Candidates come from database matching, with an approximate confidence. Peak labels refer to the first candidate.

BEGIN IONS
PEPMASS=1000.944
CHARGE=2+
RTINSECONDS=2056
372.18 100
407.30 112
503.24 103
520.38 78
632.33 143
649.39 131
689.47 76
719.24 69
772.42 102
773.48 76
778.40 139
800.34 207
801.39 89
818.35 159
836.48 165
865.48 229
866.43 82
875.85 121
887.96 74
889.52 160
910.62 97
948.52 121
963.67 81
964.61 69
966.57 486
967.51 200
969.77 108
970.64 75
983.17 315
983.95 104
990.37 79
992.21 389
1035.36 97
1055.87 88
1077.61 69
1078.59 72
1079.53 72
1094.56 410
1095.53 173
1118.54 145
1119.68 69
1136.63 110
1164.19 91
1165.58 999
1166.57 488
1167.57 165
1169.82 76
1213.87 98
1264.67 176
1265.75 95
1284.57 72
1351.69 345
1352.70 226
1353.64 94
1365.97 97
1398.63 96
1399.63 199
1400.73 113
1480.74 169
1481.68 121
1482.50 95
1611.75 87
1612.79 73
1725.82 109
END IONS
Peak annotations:
* 1165.58 = y10
* 1166.57 = y10 iso1
* 966.57 = y8
* 1094.56 = y9
* 992.21 = precursor-H2O++
* 1351.69 = y12
* 865.48 = y7
* 967.51 = y8 iso1
* 1264.67 = y11
* 1095.53 = y9 iso1
* 1480.74 = y13
* 836.48 = b7
* 889.52 = b8-H2O
* 818.35 = b7-H2O
* 1118.54 = b10-H2O
* 632.33 = b5-H2O or y5-NH3
* 778.40 = y6
* 649.39 = y5
* 948.52 = y8-H2O
* 1481.68 = b13
* 407.30 = y3
* 1136.63 = b10
* 1725.82 = b15
* 503.24 = b4-H2O
* 372.18 = b3-H2O
* 1265.75 = y11 iso1
* 1482.50 = b13 iso1
* 1611.75 = y14
* 866.43 = y7 iso1
* 520.38 = y4
* 1612.79 = y14 iso1
* 719.24 = b6-H2O
* 1077.61 = y9-NH3
Possible sequences:
* EM[Oxidation]IMESVAQTSEELMEK (prob. 95%)
Molecular formula: C81H137N19O33S3
Calculated monoisotopic mass: 1999.8788 Da
Cleavages seen: 13 of 16
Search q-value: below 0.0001
Observed mass: 1999.873 Da

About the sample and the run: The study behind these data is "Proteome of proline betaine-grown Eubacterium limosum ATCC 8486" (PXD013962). Organism(s): Eubacterium limosum. Sample details: strain: ATCC 8486; material: cells; medium: defined medium with 50 mM proline betaine; treatment: growth substrate proline betaine. Proteolysis was carried out with trypsin. Spectra from Orbitrap Fusion. MS2 resolution: low (0.5 m/z tolerance).